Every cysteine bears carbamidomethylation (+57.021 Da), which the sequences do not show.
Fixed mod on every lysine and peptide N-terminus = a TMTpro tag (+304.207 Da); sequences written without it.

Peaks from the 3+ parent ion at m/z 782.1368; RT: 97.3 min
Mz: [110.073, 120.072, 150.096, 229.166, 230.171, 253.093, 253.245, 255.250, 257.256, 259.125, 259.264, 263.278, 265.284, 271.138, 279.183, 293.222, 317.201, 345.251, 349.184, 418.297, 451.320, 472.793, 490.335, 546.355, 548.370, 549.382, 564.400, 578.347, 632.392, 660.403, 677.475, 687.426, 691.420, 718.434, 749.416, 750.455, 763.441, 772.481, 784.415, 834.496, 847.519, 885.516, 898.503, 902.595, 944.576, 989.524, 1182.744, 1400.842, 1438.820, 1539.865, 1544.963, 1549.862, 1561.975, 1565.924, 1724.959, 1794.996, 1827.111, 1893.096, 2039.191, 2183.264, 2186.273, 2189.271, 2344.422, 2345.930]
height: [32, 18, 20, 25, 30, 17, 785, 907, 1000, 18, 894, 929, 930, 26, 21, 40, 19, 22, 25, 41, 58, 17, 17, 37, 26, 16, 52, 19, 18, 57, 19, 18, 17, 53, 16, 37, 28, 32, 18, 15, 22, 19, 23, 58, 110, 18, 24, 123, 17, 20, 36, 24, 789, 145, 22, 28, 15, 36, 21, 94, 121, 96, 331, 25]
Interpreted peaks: 451.320 is y1, 472.793 is y6 2+, 490.335 is a2, 718.434 is b4, 750.455 is y4, 847.519 is y5, 944.576 is y6, 1400.842 is b7, 1794.996 is b11, 1827.111 is y11
Rank 1: NVLSYSKPPEAVK - probable
Formula: C89[13C]21H181N19[15N]6O29
Monoisotopic mass: 2343.3984 Da
Mass error: -4.2 ppm
Matched intensity: 6%
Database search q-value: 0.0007
From protein: D-2-hydroxyglutarate dehydrogenase, mitochondrial (D2hgdh, G3H4W2)
Taxon: Cricetulus griseus
Residues whose order the peaks leave open: N1-V2, L3-S4, Y5-K7, E10-A11

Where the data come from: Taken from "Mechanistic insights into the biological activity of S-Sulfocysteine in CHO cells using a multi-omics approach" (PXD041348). In terms of species, the sample is from Cricetulus griseus. Sample details: run type: fraction series; strain: CHO-K1 GS; material: cells; extract: tryptic peptides, high pH reversed-phase fraction; fraction: fraction 4. Proteins were cut into peptides with trypsin. Spectra from timsTOF Pro.